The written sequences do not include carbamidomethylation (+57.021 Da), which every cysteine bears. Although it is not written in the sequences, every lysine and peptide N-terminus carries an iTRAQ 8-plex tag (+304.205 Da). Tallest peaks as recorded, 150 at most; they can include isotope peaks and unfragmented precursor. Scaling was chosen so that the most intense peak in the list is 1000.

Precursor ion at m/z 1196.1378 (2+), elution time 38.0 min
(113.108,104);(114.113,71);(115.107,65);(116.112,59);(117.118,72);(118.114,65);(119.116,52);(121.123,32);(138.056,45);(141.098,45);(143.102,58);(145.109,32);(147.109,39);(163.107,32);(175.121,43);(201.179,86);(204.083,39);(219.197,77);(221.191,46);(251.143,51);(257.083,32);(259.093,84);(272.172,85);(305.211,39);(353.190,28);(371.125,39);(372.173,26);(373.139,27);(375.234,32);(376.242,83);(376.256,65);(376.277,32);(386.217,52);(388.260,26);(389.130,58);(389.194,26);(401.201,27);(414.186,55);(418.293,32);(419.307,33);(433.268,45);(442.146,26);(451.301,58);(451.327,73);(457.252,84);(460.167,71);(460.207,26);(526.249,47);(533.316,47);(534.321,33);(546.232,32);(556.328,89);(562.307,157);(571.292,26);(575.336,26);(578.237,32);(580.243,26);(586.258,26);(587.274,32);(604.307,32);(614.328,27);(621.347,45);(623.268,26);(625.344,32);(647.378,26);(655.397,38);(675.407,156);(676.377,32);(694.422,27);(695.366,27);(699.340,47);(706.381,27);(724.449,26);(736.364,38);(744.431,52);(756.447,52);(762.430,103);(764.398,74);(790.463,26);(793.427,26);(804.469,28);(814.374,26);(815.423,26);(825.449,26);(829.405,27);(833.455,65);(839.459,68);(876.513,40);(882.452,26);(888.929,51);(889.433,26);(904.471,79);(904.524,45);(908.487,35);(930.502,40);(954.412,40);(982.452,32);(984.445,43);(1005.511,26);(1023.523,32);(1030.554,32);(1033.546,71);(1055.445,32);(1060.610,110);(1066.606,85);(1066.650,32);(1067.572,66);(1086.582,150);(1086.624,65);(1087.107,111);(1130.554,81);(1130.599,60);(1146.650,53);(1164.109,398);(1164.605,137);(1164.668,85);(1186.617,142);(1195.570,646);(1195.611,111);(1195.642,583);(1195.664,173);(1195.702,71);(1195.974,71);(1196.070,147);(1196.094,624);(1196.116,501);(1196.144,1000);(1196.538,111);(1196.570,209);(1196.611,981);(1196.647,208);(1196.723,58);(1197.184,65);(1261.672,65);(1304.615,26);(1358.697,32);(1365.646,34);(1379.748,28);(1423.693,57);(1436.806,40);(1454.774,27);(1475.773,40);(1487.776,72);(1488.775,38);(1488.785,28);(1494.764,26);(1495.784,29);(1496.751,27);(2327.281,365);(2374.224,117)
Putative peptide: AGELSAAELDNLM[Oxidation]TVVANPR - 99%
Modified residues: oxidation on M13
Formula: C94[13C]7H171N28[15N]O35S
Monoisotopic mass: 2390.2418 Da
Precursor mass error: +8.0 ppm
Explained intensity: 17%
Cleavages seen: 17 of 19
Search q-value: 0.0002
Observed mass: 2390.261 Da
Ion assignments:
tag reporter	113.108
tag reporter	114.113
tag reporter	115.107
tag reporter	116.112
tag reporter	117.118
tag reporter	118.114
tag reporter	119.116
y1	175.121
y2	272.172
b1	376.256
y3	386.217
b2	433.268
y4	457.252
y5	556.328
b3	562.307
y6	655.397
b4	675.407
b5-H2O	744.431
y7	756.447
b5	762.430
y15^2	815.423
b6	833.455
a7	876.513
b7	904.524
b8	1033.546
y10-CH4SO	1066.606
y10	1130.599
b9	1146.650
b10	1261.672
y12	1358.697
y13	1487.776
y13 iso1	1488.775
y13 iso1	1488.785

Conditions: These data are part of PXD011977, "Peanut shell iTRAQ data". The sample was sourced from Arachis hypogaea. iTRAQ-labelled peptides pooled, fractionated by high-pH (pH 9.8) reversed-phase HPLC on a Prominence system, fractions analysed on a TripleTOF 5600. Sample details: run type: fraction series; material: shell; extract: high-pH reversed-phase peptide fraction; itraq channels: mixed treatment conditions. Enzymatic digestion was performed using trypsin. The instrument in this experiment was TripleTOF 5600.